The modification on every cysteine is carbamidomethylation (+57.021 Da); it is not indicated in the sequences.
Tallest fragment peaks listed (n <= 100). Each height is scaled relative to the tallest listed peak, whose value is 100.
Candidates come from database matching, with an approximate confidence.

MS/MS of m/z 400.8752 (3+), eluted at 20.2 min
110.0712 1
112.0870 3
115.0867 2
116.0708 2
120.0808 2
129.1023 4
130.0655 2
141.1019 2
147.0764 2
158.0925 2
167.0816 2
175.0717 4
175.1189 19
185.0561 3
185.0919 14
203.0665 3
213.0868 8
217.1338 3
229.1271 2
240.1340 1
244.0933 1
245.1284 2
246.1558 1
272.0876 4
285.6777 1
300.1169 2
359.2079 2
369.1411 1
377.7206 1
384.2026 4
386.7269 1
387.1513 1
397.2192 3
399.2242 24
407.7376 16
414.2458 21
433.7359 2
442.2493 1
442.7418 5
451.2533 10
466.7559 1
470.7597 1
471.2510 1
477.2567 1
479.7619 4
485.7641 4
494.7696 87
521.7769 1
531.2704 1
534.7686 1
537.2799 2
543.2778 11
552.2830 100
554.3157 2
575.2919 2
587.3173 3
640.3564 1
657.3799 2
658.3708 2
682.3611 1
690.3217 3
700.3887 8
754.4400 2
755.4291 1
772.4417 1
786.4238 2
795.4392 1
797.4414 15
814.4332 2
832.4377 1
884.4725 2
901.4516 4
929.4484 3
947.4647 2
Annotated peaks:
- 112.0870: R-NH3 immonium
- 120.0808: F immonium
- 147.0764: internal SS-CO
- 158.0925: y(1)-NH3
- 175.0717: internal SS
- 175.1189: y(1)
- 185.0561: internal DS-H2O
- 185.0919: a(2)
- 203.0665: internal DS
- 213.0868: b(2)
- 217.1338: internal PF-CO
- 229.1271: y(2)-NH3
- 240.1340: internal PAA
- 245.1284: internal PF
- 246.1558: y(2)
- 285.6777: y(5)++
- 300.1169: b(3)
- 359.2079: y(6)++
- 369.1411: b(4)-H2O
- 387.1513: b(4)
- 397.2192: y(4)-NH3
- 399.2242: y(7)-NH3++
- 407.7376: y(7)++
- 414.2458: y(4)
- 442.2493: y(8)-H2O++
- 442.7418: y(8)-NH3++
- 451.2533: y(8)++
- 485.7641: y(9)-H2O++
- 494.7696: y(9)++
- 543.2778: y(10)-H2O++
- 552.2830: y(10)++
- 640.3564: internal PFRPAA
- 700.3887: y(6)-NH3
- 797.4414: y(7)-NH3
- 884.4725: y(8)-NH3
Likeliest peptide: PDSSPFRPAAR
Chance of being right: 99%
Modified residues: none | Chemical formula: C52H81N17O16 | Calculated monoisotopic mass: 1199.6047 Da | Error: -0.8 ppm | Explained intensity: 83% | Observed mass: 1199.604 Da

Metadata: Experimental condition: run type: standard. Fragmented by HCD. Sample: chemically synthesised peptides.